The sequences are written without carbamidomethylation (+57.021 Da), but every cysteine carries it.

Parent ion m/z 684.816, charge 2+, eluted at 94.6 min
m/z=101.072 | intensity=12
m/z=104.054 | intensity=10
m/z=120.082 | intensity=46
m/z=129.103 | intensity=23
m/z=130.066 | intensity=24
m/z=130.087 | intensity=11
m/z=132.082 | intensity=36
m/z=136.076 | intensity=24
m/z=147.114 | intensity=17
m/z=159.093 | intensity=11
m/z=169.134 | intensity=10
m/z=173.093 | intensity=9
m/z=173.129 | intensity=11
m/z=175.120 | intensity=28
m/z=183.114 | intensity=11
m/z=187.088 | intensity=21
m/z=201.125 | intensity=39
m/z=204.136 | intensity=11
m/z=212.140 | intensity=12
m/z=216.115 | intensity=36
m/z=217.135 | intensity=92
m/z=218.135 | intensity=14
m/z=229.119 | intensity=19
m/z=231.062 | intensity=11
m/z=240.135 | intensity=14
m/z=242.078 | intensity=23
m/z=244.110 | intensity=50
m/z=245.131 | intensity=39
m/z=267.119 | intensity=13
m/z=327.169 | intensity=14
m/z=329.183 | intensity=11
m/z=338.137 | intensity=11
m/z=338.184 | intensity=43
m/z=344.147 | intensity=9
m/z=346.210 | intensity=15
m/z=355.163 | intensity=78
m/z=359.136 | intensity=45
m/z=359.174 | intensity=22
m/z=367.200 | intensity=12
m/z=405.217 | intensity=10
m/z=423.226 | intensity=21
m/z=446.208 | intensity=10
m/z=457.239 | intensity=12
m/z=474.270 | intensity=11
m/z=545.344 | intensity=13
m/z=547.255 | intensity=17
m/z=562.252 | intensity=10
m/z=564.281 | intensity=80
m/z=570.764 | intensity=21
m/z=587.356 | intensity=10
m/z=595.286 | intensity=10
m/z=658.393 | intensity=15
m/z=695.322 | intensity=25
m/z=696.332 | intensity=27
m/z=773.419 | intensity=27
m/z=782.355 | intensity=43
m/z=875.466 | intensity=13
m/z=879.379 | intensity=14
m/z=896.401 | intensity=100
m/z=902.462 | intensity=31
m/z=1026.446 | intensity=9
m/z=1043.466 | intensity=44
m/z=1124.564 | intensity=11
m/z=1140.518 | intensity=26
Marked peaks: 175.120 = y1 +R, 338.184 = y2 +Y, 564.281 = y4 +PE, 695.322 = y5 +M, 782.355 = y6 +S, 896.401 = y7 +N, 1043.466 = y8 +F, 1140.518 = y9 +P, 570.764 = y9 2+, 229.119 = b2 +LD, 547.255 = y4-NH3, 879.379 = y7-NH3, 1026.446 = y8-NH3, 562.252 = y9-NH3 2+, 201.125 = a2, 359.174 = int PFN, 446.208 = int PFNS, 104.054 = M immonium, 120.082 = F immonium, 136.076 = Y immonium
Suggested sequence: LDPFNSMPEYR
Probability correct: 90%
Mods: none
Molecular formula: C61H89N15O19S
Explained intensity: 41%
Backbone bonds with an ion: 8 of 10
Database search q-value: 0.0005
Organism: Candida albicans
Neutral mass: 1367.617 Da
Residues whose order the peaks leave open: L1-D2, P8-E9
Likely co-fragmented peptide: GWDISLTNNYGK [z=2] - 147.114 = y1, 204.136 = y2, 244.110 = b2, 359.136 = b3, 367.200 = y3, 595.286 = y5, 696.332 = y6, 1124.564 = y10

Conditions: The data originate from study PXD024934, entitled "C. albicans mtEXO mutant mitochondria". Sample origin: Candida albicans. Experimental condition: material: isolated mitochondria; extract: FASP trypsin digest. The protease used was trypsin. Instrument = LTQ Orbitrap Elite; fragmentation = HCD.